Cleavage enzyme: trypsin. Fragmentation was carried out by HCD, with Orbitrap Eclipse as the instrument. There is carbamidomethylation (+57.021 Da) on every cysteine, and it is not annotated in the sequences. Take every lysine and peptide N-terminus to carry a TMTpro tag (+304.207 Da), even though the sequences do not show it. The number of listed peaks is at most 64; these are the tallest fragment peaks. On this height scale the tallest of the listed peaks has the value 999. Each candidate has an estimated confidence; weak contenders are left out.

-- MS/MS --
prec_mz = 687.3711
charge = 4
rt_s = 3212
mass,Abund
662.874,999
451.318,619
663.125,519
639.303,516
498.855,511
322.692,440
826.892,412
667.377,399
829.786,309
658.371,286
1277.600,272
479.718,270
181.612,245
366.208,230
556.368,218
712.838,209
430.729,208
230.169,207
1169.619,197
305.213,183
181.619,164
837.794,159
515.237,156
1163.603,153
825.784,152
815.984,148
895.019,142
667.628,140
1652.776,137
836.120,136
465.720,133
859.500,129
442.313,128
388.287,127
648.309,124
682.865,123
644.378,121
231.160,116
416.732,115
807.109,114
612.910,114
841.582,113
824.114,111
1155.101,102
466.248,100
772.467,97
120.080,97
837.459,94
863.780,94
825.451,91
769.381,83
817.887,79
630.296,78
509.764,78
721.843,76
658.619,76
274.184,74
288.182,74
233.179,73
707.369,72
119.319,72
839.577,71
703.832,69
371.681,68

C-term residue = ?
It is lysine (K).

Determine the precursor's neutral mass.
2745.455 Da [(m/z − 1.00728) × 4].

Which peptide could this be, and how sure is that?
RNS(ph)SEASSGDFLDLKK [very strong, 99%]

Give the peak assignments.
F immonium 120.080
b1++ 231.160
b2++ 288.182
whole tag 305.213
b3-H3PO4++ 322.692
b4-H3PO4++ 366.208
b3++ 371.681
b5-H3PO4++ 430.729
y2++ 442.313
y1+ 451.318
b6-H3PO4++ 466.248
b5++ 479.718
y3++ 498.855
b7-H3PO4++ 509.764
b6++ 515.237
y4++ 556.368
y5++ 612.910
b10-H3PO4++ 639.303
b3-H3PO4+ 644.378
parent-H3PO4++++ 662.874
parent-H3PO4++++ isotope 663.125
parent-H2O++++ 682.865
b11-H3PO4++ 712.838
b12-H3PO4++ 769.381
y8++ 772.467
y9++ 815.984
b13-H3PO4++ 826.892
y10++ 859.500
y11++ 895.019
b10-H3PO4+ 1277.600
b13-H3PO4+ 1652.776

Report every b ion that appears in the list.
b1, b2, b3, b5 and b6.

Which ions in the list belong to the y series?
y1, y2, y3, y4, y5, y8, y9, y10 and y11.

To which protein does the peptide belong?
Isoform 2 of Jupiter microtubule associated homolog 1 (JPT1, Q9UK76-2), residues 85 to 100.